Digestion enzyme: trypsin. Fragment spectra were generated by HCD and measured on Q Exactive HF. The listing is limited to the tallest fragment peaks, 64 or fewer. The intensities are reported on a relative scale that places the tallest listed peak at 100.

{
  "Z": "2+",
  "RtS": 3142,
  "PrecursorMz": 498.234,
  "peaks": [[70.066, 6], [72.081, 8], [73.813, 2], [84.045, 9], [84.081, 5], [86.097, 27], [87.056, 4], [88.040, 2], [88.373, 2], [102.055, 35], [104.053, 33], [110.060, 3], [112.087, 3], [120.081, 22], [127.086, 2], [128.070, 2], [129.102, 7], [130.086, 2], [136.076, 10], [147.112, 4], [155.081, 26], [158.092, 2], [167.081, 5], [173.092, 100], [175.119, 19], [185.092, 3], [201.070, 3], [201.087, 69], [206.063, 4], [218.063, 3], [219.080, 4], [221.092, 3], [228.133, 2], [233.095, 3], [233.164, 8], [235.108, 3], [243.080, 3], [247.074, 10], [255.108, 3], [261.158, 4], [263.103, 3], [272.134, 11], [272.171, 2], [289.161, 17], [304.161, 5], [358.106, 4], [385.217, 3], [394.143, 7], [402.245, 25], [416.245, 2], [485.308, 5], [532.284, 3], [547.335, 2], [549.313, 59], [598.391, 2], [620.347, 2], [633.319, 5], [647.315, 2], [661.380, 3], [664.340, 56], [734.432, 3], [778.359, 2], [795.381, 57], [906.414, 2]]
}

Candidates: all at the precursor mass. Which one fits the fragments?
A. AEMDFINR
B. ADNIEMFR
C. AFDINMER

A
Tally of matched b and y ions: 7 for A, 1 for B and 2 for C.

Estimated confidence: 99%
Peak annotations: 175.119 is y1, 289.161 is y2, 402.245 is y3, 549.313 is y4, 664.340 is y5, 795.381 is y6, 201.087 is b2, 158.092 is y1-17, 272.134 is y2-17, 385.217 is y3-17, 532.284 is y4-17, 647.315 is y5-17, 778.359 is y6-17, 906.414 is y7-18, 173.092 is a2, 219.080 is internal MD-28, 228.133 is internal IN, 233.164 is internal FI-28, 235.108 is internal DF-28, 247.074 is internal MD, 261.158 is internal FI, 263.103 is internal DF, 394.143 is internal MDF, 84.045 is imm. E-18, 86.097 is imm. L/I, 87.056 is imm. N, 88.040 is imm. D, 102.055 is imm. E, 104.053 is imm. M, 112.087 is imm. R-17, 120.081 is imm. F